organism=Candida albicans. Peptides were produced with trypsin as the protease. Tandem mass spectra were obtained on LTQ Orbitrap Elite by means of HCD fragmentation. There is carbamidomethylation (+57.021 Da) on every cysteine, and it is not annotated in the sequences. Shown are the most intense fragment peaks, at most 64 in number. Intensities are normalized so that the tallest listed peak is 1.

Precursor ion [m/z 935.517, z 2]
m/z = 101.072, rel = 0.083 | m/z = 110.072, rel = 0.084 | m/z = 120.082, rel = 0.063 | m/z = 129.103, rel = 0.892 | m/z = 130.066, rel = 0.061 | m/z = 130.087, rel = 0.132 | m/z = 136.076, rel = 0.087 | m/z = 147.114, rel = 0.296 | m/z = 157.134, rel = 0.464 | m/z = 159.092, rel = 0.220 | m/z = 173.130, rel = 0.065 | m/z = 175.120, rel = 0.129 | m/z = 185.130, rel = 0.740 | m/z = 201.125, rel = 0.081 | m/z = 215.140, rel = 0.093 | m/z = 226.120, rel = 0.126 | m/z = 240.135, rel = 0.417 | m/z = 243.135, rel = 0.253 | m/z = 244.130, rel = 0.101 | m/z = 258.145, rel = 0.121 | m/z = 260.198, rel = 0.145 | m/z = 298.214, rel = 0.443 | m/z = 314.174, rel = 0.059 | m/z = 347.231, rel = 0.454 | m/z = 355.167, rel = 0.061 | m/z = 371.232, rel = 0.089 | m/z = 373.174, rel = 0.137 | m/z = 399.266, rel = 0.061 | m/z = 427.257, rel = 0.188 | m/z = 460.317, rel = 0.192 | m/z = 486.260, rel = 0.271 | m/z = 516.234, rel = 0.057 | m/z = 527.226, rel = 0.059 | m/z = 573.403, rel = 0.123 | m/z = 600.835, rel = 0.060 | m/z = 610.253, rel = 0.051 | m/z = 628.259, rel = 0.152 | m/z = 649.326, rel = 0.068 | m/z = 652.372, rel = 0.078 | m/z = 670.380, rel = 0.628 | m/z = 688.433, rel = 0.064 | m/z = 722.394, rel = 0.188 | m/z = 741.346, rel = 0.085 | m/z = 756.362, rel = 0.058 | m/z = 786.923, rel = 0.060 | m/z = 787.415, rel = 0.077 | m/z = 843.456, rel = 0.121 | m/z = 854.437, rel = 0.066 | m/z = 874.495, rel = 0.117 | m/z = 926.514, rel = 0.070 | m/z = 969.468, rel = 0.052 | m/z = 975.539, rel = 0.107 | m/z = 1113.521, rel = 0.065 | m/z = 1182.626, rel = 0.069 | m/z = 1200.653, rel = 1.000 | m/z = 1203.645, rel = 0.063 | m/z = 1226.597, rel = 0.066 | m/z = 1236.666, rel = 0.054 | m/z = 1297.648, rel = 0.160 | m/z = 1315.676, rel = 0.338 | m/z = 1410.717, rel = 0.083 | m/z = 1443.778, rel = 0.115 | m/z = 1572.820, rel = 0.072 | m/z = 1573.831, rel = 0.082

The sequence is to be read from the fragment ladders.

With a charge of 2+, the precursor at m/z 935.517 amounts to 1869.019 Da as a neutral molecule.

y ladder from the C-terminus, baseline water + proton = 19.018:
y1 147.114: +128.096 = K
y2 260.198: +113.084 = L/I
y3 347.231: +87.033 = S
y4 460.317: +113.086 = L/I
y5 573.403: +113.086 = L/I
y6 688.433: +115.030 = D
y 874.495: +186.062 = a mass that would fit W, or A + D, or E + G
y 975.539: +101.044 = T
y 1200.653: +225.114 = a mass that would fit P + Q
y 1315.676: +115.023 = D
y 1443.778: +128.102 = K
y 1572.820: +129.042 = E
Subtract the last y ion from the whole peptide (MH+): 297.21 = a stretch that the mass alone does not identify

The b ions, taken from the N-terminus, build up from a proton (1.007):
b2 185.130: +184.123 = a mass that would fit A + L/I
b3 298.214: +113.084 = L/I
b4 427.257: +129.043 = E
b6 670.380: +243.123 = a mass that would fit D + K, or R + S
b 1297.648: +627.268 = a stretch that the mass alone does not identify
b 1410.717: +113.069 = L/I

So far the sequence reads [184.123]LEKD[225.114]T[186.062]DLLSLK, with masses in place of the unread parts. Each L may be isoleucine.

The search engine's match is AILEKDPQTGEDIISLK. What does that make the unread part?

AI accounts for the 184.123 gap (calc. 184.121).
PQ accounts for the 225.114 gap (calc. 225.111).
GE accounts for the 186.062 gap (calc. 186.064).
The whole peptide comes to 1869.010 Da, against 1869.019 measured.

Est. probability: 99%
Peak labels:
147.114 → y1
260.198 → y2
347.231 → y3
460.317 → y4
573.403 → y5
688.433 → y6
874.495 → y8
975.539 → y9
1200.653 → y11
600.835 → y11++
1315.676 → y12
1443.778 → y13
722.394 → y13++
1572.820 → y14
786.923 → y14++
843.456 → y15++
185.130 → b2
298.214 → b3
427.257 → b4
670.380 → b6
1297.648 → b12
649.326 → b12++
1410.717 → b13
129.103 → y1-H2O
130.087 → y1-NH3
652.372 → b6-H2O
157.134 → a2
926.514 → parent-H2O++
173.130 → internal IS-CO
201.125 → internal IS
215.140 → internal LE-CO
226.120 → internal PQ
240.135 → internal EK-H2O
243.135 → internal LE
244.130 → internal KD
258.145 → internal EK
371.232 → internal LEK
373.174 → internal EKD
486.260 → internal LEKD
628.259 → internal PQTGED
101.072 → imm. Q
1573.831 → y14 13C